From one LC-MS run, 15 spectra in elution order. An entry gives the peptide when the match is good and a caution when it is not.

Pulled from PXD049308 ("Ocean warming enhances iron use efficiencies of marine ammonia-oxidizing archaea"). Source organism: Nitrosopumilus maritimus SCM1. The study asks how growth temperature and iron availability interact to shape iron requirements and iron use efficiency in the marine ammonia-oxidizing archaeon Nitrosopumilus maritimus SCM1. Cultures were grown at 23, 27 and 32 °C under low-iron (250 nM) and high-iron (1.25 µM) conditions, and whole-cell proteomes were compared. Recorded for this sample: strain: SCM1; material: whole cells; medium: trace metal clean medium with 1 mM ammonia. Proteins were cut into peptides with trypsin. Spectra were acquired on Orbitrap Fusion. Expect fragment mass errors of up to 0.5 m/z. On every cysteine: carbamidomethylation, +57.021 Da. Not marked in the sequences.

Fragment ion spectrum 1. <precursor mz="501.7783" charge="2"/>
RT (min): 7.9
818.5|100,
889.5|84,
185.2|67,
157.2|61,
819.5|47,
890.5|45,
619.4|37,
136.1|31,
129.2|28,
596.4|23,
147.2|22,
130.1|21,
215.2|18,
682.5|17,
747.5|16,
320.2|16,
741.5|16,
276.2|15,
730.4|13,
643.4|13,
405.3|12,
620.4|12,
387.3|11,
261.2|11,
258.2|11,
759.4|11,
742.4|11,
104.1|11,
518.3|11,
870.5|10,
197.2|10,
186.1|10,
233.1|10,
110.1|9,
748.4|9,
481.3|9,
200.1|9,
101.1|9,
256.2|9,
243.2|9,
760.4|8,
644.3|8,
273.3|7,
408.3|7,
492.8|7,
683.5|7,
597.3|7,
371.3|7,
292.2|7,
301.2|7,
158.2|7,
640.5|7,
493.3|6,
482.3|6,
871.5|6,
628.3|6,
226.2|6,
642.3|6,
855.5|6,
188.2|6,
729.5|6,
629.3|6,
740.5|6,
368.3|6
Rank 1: IAAQTLEEK (prob. 99%)
PTMs: none
Order taken from the database: none
Peak assignments: y1-H2O = 129.2; y1 = 147.2; a2 = 157.2; b2 = 185.2; b3 = 256.2; y2-H2O = 258.2; y2 = 276.2; y5-H2O^2 = 301.2; y3-H2O = 387.3; y3 = 405.3; parent-H2O^2 = 492.8; y4 = 518.3; y5 = 619.4; y5 iso1 = 620.4; y6-H2O = 729.5; y6-NH3 = 730.4; y6 = 747.5; y6 iso1 = 748.4; y7 = 818.5; y7 iso1 = 819.5; y8 = 889.5; y8 iso1 = 890.5

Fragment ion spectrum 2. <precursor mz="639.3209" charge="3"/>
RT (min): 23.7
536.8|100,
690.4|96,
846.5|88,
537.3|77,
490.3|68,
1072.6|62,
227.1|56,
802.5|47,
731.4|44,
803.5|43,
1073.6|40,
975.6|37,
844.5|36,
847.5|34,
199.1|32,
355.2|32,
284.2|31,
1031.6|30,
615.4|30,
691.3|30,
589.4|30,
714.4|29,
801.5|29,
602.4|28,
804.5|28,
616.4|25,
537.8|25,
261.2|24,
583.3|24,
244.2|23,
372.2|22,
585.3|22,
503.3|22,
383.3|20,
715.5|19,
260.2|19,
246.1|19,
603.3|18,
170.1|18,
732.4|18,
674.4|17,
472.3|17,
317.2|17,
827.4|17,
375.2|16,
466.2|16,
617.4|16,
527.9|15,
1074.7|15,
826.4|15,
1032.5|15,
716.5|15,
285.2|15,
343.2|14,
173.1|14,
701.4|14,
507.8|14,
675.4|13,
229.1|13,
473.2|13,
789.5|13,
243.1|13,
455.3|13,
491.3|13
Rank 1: MQDQVEIPEGVTVTQNK (prob. 99%)
PTMs: none
Order taken from the database: M1-Q2, T14-Q15, N16-K17
Peak assignments: b2-NH3 or y2-H2O = 243.1; y2-NH3 = 244.2; b2 = 260.2; y2 = 261.2; y3-NH3 = 372.2; b3 = 375.2; y4-H2O = 472.3; y4 = 490.3; y4 iso1 = 491.3; b4 = 503.3; y10^2 = 536.8; b5-NH3 = 585.3; y5 = 589.4; b5 = 602.4; y6 = 690.4; y6 iso1 = 691.3; b6 = 731.4; b6 iso1 = 732.4; y7 = 789.5; b7-H2O = 826.4; b7-NH3 = 827.4; b7 = 844.5; y8 = 846.5; y8 iso1 = 847.5; y9 = 975.6; y10 = 1072.6; y10 iso1 = 1073.6

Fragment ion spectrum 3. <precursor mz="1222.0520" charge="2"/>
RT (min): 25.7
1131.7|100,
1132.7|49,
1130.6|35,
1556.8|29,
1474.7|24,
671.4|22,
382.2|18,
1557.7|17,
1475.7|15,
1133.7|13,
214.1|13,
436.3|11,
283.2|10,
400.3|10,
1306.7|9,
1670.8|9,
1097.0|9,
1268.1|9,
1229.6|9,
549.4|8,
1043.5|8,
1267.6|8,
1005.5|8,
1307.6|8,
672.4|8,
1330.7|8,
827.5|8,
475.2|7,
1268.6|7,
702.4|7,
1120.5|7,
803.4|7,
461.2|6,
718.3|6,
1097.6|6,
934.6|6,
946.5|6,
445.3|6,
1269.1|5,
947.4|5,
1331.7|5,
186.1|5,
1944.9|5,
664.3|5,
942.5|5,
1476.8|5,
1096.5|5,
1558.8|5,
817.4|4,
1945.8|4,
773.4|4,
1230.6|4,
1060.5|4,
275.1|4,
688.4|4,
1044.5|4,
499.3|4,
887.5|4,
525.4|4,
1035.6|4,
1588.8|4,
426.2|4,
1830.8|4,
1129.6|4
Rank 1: NVSVVNCNPETVSTDYDICTR (prob. 99%)
PTMs: only the fixed ones
Order taken from the database: N1-V2, S3-V4, P9-E10, C19-R21
Peak assignments: a2 = 186.1; b2 = 214.1; b3-H2O = 283.2; b4-H2O = 382.2; b4 = 400.3; y3 = 436.3; b5 = 499.3; y4 = 549.4; y5 = 664.3; b7 = 773.4; y6 = 827.5; b8 = 887.5; y7 = 942.5; y8 = 1043.5; y8 iso1 = 1044.5; b10-NH3 = 1096.5; y9 = 1130.6; y10 = 1229.6; y10 iso1 = 1230.6; y11 = 1330.7; y11 iso1 = 1331.7; y13 = 1556.8; y13 iso1 = 1557.7; a15 = 1588.8; y14 = 1670.8; y15 = 1830.8; y16 = 1944.9; y16 iso1 = 1945.8

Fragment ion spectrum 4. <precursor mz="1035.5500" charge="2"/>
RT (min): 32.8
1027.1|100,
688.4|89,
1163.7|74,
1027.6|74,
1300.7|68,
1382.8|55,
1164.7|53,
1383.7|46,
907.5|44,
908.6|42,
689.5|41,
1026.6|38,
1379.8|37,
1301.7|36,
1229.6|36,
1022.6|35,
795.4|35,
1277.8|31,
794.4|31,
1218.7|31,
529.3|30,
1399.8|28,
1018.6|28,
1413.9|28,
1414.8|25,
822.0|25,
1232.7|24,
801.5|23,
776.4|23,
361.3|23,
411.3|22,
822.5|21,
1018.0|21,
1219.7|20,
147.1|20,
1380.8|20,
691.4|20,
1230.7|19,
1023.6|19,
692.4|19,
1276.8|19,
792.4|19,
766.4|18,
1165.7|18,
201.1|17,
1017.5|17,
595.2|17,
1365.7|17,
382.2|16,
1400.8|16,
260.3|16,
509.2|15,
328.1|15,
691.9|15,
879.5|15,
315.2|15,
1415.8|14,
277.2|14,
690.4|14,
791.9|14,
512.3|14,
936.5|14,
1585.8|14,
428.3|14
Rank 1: EAGGITQHIGASFLPTETIK (prob. 99%)
PTMs: none
Order taken from the database: E1-A2, G10-F13, P15-E17
Peak assignments: y1 = 147.1; b2 = 201.1; y2 = 260.3; b4 = 315.2; y3 = 361.3; b5-NH3 = 411.3; b5 = 428.3; b6-NH3 = 512.3; b6 = 529.3; y6 = 688.4; y6 iso1 = 689.5; b14^2 = 691.9; a8 = 766.4; b8-H2O = 776.4; b8 = 794.4; y7 = 801.5; y15^2 = 822.0; a9 = 879.5; b9 = 907.5; b11-H2O = 1017.5; b11-NH3 or y9-NH3 = 1018.6; parent-H2O^2 = 1026.6; y11 = 1163.7; y11 iso1 = 1164.7; y12 = 1276.8; b14-NH3 = 1365.7; b14 = 1382.8; b14 iso1 = 1383.7; y13 = 1413.9; y13 iso1 = 1414.8

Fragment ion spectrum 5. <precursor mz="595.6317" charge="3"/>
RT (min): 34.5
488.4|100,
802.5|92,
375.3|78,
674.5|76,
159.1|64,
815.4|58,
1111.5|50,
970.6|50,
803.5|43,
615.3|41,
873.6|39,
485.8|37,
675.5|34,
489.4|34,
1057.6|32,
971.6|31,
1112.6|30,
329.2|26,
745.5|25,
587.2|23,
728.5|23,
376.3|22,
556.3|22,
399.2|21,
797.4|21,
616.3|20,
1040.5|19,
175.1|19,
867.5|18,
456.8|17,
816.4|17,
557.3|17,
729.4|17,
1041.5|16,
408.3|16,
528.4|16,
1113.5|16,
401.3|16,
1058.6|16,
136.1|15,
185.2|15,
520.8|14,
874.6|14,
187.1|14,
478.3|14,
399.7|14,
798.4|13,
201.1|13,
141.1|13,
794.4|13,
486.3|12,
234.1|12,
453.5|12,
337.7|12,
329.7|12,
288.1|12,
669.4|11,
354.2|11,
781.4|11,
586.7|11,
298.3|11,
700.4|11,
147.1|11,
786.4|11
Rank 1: CTTDHISPAGAWLSLR (prob. 99%)
PTMs: only the fixed ones
Order taken from the database: C1-D4
Peak assignments: Imm-W = 159.1; y1 = 175.1; a2 = 234.1; y2 = 288.1; y5^2 = 337.7; y3 = 375.3; y3 iso1 = 376.3; b7^2 = 408.3; b8^2 = 456.8; b4 = 478.3; y9^2 = 485.8; y4 = 488.4; y4 iso1 = 489.4; b10^2 = 520.8; b11^2 = 556.3; b5 = 615.3; b5 iso1 = 616.3; y5 = 674.5; y5 iso1 = 675.5; a6 = 700.4; b6 or y6-NH3 = 728.5; y6 = 745.5; b7-H2O = 797.4; b7-H2O iso1 = 798.4; y7 = 802.5; y7 iso1 = 803.5; b7 = 815.4; b7 iso1 = 816.4; y8 = 873.6; y8 iso1 = 874.6; y9 = 970.6; y9 iso1 = 971.6; b10 = 1040.5; y10 = 1057.6; y10 iso1 = 1058.6; b11 = 1111.5; b11 iso1 = 1112.6

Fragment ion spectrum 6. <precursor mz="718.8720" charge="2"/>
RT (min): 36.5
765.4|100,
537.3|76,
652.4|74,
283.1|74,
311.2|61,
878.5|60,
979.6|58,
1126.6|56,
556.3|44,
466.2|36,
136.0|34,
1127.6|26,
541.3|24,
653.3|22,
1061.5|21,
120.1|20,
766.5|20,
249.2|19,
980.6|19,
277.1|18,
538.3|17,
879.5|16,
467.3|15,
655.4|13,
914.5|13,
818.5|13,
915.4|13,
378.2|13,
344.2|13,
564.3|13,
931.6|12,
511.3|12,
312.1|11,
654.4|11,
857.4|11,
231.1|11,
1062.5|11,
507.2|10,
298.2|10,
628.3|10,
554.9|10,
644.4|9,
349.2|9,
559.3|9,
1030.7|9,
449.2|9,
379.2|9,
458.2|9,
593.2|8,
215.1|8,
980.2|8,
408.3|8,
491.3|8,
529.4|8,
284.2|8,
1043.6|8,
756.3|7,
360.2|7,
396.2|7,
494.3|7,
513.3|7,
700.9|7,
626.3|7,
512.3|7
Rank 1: YFFTLIDAPGHR (prob. 99%)
PTMs: none
Order taken from the database: Y1-F2, P9-R12
Peak assignments: Imm-F = 120.1; a2 = 283.1; b2 = 311.2; y4-NH3 = 449.2; b3 = 458.2; y4 = 466.2; y4 iso1 = 467.3; y5 = 537.3; y5 iso1 = 538.3; b4-H2O = 541.3; b4 = 559.3; a5 = 644.4; y6 = 652.4; y6 iso1 = 653.3; y7 = 765.4; y7 iso1 = 766.5; y8 = 878.5; y8 iso1 = 879.5; y9 = 979.6; y10 = 1126.6; y10 iso1 = 1127.6

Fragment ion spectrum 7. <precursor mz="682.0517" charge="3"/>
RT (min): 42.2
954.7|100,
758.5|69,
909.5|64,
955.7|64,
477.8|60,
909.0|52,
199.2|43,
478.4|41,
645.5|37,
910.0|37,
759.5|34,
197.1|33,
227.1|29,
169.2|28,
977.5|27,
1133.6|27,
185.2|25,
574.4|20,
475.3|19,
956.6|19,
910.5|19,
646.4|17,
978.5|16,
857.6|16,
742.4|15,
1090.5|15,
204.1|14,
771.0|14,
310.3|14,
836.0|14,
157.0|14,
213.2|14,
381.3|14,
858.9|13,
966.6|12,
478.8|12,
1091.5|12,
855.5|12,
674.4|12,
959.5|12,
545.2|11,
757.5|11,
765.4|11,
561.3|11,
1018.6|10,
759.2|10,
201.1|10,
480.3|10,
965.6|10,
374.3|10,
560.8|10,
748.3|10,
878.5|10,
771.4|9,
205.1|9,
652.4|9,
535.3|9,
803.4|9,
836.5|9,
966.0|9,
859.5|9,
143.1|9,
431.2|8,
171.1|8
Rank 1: LVSEAEQYGIPVLAVTAVGK (prob. 99%)
PTMs: none
Order taken from the database: S3-Q7, Y8-G9, A17-V18, G19-K20
Peak assignments: a2 = 185.2; y2 = 204.1; b2 = 213.2; y4 = 374.3; y5 = 475.3; y10^2 = 477.8; y6 = 574.4; y7 = 645.5; y7 iso1 = 646.4; b7 = 757.5; y8 = 758.5; b16^2 = 836.0; y9 = 857.6; y10 = 954.7; y10 iso1 = 955.7; b9-H2O = 959.5; y19^2 = 966.0; b9 = 977.5; b9 iso1 = 978.5; b10 = 1090.5; b10 iso1 = 1091.5

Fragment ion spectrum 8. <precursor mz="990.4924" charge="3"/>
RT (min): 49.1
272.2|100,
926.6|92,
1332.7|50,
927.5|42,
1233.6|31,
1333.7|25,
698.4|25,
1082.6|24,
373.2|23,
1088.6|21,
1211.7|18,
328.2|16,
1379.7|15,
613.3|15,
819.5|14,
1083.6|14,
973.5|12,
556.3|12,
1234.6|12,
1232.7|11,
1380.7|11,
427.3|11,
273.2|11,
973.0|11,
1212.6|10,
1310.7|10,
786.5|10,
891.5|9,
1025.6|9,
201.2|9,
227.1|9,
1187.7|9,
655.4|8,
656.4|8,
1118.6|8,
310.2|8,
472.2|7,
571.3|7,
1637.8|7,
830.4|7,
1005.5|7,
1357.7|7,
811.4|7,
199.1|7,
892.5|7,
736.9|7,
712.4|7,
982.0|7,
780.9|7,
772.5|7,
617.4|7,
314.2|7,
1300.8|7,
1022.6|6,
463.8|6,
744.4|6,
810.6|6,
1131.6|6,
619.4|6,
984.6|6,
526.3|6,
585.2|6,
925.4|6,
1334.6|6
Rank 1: YTHNDLFNLDVPTEVEGVPSEILDPR (prob. 99%)
PTMs: none
Order taken from the database: Y1-L6, P12-E14, P19-D24, P25-R26
Peak assignments: y2 = 272.2; y8^2 = 463.8; b5-H2O or y5 = 613.3; b10^2 = 617.4; b6 = 744.4; y15-H2O^2 = 810.6; y7-H2O = 811.4; y15^2 = 819.5; b14^2 = 830.4; b7 = 891.5; y8 or y17^2 = 926.6; b17^2 = 973.0; parent-H2O^3 = 984.6; b8 = 1005.5; b18^2 = 1022.6; y9 = 1025.6; y10 = 1082.6; y10 iso1 = 1083.6; b9 = 1118.6; y11 = 1211.7; y11 iso1 = 1212.6; b10 = 1233.6; b10 iso1 = 1234.6; y12 = 1310.7; b11 = 1332.7; b11 iso1 = 1333.7; y15 = 1637.8

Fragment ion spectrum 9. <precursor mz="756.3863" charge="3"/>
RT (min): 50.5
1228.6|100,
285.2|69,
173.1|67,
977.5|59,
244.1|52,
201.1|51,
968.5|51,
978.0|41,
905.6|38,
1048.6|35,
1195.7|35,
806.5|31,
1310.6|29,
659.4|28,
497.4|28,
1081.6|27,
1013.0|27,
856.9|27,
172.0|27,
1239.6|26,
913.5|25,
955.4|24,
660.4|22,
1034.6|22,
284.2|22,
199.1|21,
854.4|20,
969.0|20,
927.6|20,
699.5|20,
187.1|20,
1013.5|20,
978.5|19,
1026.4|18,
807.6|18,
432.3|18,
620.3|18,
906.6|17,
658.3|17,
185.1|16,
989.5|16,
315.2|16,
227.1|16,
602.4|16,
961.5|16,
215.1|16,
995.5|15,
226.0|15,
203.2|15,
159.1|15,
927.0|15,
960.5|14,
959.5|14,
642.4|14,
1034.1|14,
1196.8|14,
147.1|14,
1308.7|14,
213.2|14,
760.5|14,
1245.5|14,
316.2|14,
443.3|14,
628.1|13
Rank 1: TVDNEVGDGTTSSVVFGGTLLAK (prob. 90%)
PTMs: none
Order taken from the database: T1-V2, D3-V6, G7-V14, G18-L20, L21-A22
Peak assignments: y1 = 147.1; a2 = 173.1; b2 = 201.1; y6 = 602.4; y7-NH3 = 642.4; b6 = 658.3; y7 = 659.4; y8 = 806.5; y8 iso1 = 807.6; y9 = 905.6; y9 iso1 = 906.6; b20^2 = 969.0; y21^2 = 1034.1; b13-H2O = 1245.5

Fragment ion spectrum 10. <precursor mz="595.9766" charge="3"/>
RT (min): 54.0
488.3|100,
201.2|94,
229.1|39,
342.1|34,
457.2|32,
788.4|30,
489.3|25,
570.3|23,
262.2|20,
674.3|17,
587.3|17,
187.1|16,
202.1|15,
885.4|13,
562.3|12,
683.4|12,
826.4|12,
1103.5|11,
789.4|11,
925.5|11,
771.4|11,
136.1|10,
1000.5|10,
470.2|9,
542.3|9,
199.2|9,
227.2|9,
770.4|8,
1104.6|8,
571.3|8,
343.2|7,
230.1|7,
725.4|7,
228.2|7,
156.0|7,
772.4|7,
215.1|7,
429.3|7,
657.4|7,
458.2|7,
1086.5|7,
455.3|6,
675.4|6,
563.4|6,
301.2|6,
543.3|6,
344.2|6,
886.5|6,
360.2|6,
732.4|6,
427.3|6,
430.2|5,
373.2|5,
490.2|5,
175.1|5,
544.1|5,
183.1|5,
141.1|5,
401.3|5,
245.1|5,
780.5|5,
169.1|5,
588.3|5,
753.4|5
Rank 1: DILDILSDINSVPEDK (prob. 99%)
PTMs: none
Order taken from the database: D1-I2, S7-D8, P13-E14, D15-K16
Peak assignments: a2 = 201.2; b2 = 229.1; y2 = 262.2; b3 = 342.1; y3-H2O = 373.2; a4 = 429.3; b4 = 457.2; b4 iso1 = 458.2; y4-H2O = 470.2; y4 = 488.3; y4 iso1 = 489.3; a5 = 542.3; b5 = 570.3; b5 iso1 = 571.3; y5 = 587.3; y5 iso1 = 588.3; y6 = 674.3; y6 iso1 = 675.4; b6 = 683.4; y7 = 788.4; y7 iso1 = 789.4; b8 = 885.4; b8 iso1 = 886.5; y10-NH3 = 1086.5; y10 = 1103.5; y10 iso1 = 1104.6

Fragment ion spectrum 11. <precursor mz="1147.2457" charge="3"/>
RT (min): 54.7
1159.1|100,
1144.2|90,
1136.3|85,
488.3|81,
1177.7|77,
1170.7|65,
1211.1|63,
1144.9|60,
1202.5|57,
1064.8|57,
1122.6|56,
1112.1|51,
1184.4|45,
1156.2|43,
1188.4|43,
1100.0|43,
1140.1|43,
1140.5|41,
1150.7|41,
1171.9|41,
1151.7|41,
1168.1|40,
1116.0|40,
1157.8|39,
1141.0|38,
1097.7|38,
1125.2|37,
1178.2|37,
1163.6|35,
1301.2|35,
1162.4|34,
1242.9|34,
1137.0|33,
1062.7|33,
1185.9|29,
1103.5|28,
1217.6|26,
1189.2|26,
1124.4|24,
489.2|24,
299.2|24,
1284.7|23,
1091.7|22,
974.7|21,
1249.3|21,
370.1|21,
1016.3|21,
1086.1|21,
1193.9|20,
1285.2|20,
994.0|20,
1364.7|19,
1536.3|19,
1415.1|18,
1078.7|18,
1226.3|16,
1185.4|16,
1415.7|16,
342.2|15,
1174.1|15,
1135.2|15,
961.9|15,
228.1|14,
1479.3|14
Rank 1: LNAALETCPAEIQDKDILDILSDINSVPEDK (prob. 90%)
PTMs: only the fixed ones
Order taken from the database: L1-N2, C8-E11, I12-L21, D23-V27, P28-K31
Peak assignments: b2 = 228.1; b3 = 299.2; a4 = 342.2; b4 = 370.1; y4 = 488.3; y4 iso1 = 489.2; y9 = 1016.3; y10 = 1103.5; b11 = 1170.7; b11 iso1 = 1171.9; y24^2 = 1364.7; y25^2 = 1415.1; y26^2 = 1479.3

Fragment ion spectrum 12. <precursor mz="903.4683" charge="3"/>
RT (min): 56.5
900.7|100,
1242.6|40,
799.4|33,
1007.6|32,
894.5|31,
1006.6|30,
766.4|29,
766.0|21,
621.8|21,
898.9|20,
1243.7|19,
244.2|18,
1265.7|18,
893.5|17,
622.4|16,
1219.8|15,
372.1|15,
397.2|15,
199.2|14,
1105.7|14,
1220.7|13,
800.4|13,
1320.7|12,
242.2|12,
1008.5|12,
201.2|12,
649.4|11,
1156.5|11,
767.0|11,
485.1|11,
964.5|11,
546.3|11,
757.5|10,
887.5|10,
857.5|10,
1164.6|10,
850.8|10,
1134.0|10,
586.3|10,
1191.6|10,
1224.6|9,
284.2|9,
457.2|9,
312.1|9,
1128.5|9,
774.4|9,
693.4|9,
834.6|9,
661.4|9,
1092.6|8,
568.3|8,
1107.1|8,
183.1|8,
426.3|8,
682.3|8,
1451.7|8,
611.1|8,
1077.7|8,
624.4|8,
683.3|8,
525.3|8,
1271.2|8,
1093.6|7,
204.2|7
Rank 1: APDLVGIAHYLNTTPEELAQEIEGK (prob. 90%)
PTMs: none
Order taken from the database: A1-D3, G6-T14, P15-E17, A19-E23, G24-K25
Peak assignments: y2 = 204.2; b3 = 284.2; b4 = 397.2; a6 = 525.3; y11^2 = 621.8; y7-NH3 = 757.5; y7 = 774.4; y8 = 887.5; y20^2 = 1107.1; y10-NH3 = 1128.5; y21^2 = 1156.5; y11-H2O = 1224.6; y11 = 1242.6; y11 iso1 = 1243.7

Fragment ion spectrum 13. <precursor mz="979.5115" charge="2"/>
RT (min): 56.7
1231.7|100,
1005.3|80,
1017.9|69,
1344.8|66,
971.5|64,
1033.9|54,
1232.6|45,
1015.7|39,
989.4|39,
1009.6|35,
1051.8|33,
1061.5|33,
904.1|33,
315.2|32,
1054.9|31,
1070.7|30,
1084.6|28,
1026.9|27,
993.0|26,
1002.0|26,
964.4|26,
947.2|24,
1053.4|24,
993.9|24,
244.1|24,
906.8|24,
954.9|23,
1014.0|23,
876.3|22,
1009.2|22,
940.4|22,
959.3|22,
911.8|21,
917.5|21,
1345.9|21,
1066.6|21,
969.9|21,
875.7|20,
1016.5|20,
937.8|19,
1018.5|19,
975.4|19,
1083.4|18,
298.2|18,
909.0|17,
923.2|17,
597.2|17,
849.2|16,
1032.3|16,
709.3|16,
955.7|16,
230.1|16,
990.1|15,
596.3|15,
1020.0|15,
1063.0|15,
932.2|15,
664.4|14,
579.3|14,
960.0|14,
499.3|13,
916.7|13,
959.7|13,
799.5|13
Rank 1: DNSPSIIFIDEIDAIAPK (prob. 90%)
PTMs: none
Order taken from the database: D1-N2, S3-I6, D10-D13, A14-I15, P17-K18
Peak assignments: b2 = 230.1; y2 = 244.1; y3-NH3 = 298.2; y3 = 315.2; y5 = 499.3; b6-H2O = 596.3; b6-NH3 = 597.2; b7-H2O = 709.3; y9 = 971.5; y10 = 1084.6; y11 = 1231.7; y11 iso1 = 1232.6; y12 = 1344.8; y12 iso1 = 1345.9

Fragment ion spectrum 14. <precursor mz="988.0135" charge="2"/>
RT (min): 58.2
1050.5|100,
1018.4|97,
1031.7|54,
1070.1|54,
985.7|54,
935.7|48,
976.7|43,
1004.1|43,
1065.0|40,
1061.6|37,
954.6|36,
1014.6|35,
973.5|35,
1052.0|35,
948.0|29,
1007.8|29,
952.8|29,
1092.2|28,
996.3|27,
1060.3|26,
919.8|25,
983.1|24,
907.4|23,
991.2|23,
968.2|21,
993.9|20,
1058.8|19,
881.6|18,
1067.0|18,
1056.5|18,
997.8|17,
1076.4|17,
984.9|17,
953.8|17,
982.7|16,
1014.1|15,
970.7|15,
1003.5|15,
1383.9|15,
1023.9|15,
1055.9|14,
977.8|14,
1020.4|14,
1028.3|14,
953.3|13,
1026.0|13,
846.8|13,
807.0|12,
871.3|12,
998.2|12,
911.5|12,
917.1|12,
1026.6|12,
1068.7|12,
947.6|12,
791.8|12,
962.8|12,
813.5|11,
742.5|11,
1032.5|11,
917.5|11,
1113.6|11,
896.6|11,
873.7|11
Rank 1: EDM[Oxidation]SLEDAAALAIAAINLK (prob. 85%)
PTMs: oxidation on M3
Order taken from the database: E1-L5, E6-A8, A10-L11, I13-K19
Peak assignments: y7 = 742.5; y8 = 813.5; b8 = 907.4; y10 = 997.8; y11 = 1068.7; y14 = 1383.9

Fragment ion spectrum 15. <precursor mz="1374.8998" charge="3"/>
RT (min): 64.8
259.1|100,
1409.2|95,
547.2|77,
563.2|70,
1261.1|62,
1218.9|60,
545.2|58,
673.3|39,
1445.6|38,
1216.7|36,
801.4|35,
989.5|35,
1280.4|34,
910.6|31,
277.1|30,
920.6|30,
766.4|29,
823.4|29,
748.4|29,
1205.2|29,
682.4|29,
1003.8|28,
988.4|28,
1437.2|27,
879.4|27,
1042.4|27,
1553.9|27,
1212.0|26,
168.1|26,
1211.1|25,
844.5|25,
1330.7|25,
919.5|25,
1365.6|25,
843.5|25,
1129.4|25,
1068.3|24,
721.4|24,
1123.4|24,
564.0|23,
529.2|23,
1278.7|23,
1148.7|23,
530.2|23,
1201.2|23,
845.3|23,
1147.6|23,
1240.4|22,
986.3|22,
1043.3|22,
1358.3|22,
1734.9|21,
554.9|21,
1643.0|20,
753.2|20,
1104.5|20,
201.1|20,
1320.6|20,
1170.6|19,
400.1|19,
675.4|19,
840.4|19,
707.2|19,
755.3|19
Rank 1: TVDEDDDDDDGGGGGVSYSMDLDDDDLDLDEDRFVGLR (prob. 60%)
Peak assignments: b2 = 201.1; b6 = 675.4; b14^2 = 682.4; y7-H2O = 844.5; y25^2 = 1409.2